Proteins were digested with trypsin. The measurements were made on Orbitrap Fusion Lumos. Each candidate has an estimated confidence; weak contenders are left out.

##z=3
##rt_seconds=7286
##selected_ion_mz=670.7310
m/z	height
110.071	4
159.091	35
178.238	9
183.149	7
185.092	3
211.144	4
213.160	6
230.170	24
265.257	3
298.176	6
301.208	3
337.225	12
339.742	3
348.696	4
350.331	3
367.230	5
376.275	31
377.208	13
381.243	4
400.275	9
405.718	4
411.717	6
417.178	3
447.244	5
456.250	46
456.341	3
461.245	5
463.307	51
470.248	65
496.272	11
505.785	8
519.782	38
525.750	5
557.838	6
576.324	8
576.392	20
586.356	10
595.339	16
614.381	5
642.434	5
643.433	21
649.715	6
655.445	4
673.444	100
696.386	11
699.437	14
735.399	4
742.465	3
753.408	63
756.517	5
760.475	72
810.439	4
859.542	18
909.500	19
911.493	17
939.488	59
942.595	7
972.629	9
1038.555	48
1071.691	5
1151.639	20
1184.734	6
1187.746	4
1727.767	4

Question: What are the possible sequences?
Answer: [TMT6plex]-HEVTGWVLVSPLSK[TMT6plex] (prob. 0.99)

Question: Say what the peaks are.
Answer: 376.28 is y1; 463.31 is y2; 576.39 is y3; 673.44 is y4; 337.23 is y4^2+; 760.48 is y5; 859.54 is y6; 972.63 is y7; 1071.69 is y8; 367.23 is b1; 496.27 is b2; 595.34 is b3; 298.18 is b3^2+; 696.39 is b4; 348.70 is b4^2+; 753.41 is b5; 377.21 is b5^2+; 939.49 is b6; 470.25 is b6^2+; 1038.56 is b7; 519.78 is b7^2+; 1151.64 is b8; 576.32 is b8^2+; 742.47 is y5-H2O; 735.40 is b5-H2O; 461.25 is b6-H2O^2+; 911.49 is a6; 183.15 is PL-CO internal; 185.09 is SP internal; 211.14 is PL internal; 213.16 is VL internal; 110.07 is immonium H; 159.09 is immonium W; 230.17 is whole tag

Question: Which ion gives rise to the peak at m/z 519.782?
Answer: m/z 519.782 corresponds to b7^2+, i.e. the first 7 residues (HEVTGWV), charge 2+.

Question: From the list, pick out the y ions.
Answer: y1, y2, y3, y4, y5, y6, y7 and y8.

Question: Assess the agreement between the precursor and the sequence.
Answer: Computed m/z 670.7311, giving -0.2 ppm error.

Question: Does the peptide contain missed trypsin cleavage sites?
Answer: No missed cleavages.